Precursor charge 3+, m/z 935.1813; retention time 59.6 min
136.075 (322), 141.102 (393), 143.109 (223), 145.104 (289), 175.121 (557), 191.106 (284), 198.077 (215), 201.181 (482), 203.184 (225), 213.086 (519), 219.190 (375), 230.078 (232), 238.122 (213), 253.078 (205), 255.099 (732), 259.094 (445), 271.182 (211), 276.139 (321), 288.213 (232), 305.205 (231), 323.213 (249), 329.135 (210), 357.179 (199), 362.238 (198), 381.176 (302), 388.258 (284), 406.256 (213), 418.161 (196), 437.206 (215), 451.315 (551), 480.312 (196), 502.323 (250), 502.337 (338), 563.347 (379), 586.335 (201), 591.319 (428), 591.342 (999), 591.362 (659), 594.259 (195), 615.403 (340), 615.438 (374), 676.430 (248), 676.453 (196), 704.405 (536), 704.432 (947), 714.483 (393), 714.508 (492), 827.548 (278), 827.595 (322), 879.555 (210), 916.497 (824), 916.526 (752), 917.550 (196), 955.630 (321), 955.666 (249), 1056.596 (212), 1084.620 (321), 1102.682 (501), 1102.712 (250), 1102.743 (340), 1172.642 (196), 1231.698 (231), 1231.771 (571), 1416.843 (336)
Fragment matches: 175.121 = y1, 271.182 = y2-NH3, 357.179 = internal-PAST, 381.176 = internal-PDPA, 406.256 = b1, 418.161 = internal-STDN, 502.337 = y4, 563.347 = a3, 591.342 = b3, 676.430 = a4, 704.432 = b4, 714.483 = y6, 916.497 = b6, 955.630 = y8, 1102.712 = y9, 1416.843 = y12
Call: [iTRAQ8plex]-TGQLPDPASTDNAEFQIVLTIIR
Estimated confidence: very likely
Modified residues: an iTRAQ 8-plex tag on the N-terminus; Molecular formula: C117[13C]7H203N32[15N]O40; Mass error: +5.4 ppm; Explained intensity: 30%; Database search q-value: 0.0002; From protein: Adenosylhomocysteinase (Ahy_B03g061767, A0A444ZRU7); Neutral mass: 2802.522 Da; Stretches of unproven order: G2-Q3, P5-D6, P7-D11, N12-E14, Q16-I17, V18-L19, T20-I22

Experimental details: Sample organism: Arachis hypogaea. Peptides were produced with trypsin as the protease. Data acquired on TripleTOF 5600.